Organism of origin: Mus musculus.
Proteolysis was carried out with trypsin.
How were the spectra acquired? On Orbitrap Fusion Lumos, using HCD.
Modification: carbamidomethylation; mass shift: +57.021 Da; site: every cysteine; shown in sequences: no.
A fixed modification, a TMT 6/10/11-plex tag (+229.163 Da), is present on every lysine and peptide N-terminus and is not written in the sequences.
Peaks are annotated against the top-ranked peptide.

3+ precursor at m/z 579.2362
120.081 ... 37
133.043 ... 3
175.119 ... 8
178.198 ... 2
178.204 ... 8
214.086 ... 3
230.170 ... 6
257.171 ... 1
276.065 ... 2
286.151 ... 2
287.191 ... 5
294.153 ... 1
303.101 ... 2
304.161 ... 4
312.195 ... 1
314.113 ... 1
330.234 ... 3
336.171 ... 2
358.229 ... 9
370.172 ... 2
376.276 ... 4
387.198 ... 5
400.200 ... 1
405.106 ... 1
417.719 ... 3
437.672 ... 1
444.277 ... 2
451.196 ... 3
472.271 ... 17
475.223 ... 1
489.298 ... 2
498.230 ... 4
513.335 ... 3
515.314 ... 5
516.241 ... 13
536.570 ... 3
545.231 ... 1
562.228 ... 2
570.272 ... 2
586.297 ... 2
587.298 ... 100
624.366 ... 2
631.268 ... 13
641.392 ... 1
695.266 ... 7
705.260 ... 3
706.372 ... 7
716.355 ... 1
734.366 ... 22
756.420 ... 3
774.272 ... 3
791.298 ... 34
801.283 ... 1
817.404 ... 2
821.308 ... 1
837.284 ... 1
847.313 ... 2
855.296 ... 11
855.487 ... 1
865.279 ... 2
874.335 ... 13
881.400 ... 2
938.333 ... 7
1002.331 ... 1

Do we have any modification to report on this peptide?
Yes. Modification list: oxidation on M6 and oxidation on M10.

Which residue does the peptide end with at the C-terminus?
R = arginine.

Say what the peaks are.
immonium F = 120.081; immonium C(cam) = 133.043; y1 = 175.119; intact tag = 230.170; internal-CD = 276.065; y2-H2O = 286.151; b1 = 287.191; y2 = 304.161; a2 = 330.234; b2 = 358.229; y3-CH4SO = 387.198; internal-CDE = 405.106; a3 = 444.277; y3 = 451.196; b3 = 472.271; y4-CH4SO = 516.241; y4-H2O = 562.228; b4-NH3 = 570.272; b4 = 587.298; y5-CH4SO = 631.268; y5 = 695.266; a5 = 706.372; b5-H2O = 716.355; b5 = 734.366; y6-CH4SO = 791.298; b6-CH4SO = 817.404; y6-H2O = 837.284; y6 = 855.296; b6 = 881.400; y7-CH4SO = 938.333; y7 = 1002.331

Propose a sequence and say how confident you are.
- GANDFM[Oxidation]CDEM[Oxidation]ER [99%]

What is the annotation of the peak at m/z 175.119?
m/z 175.119, ion y1, the last residue (R), charge 1+.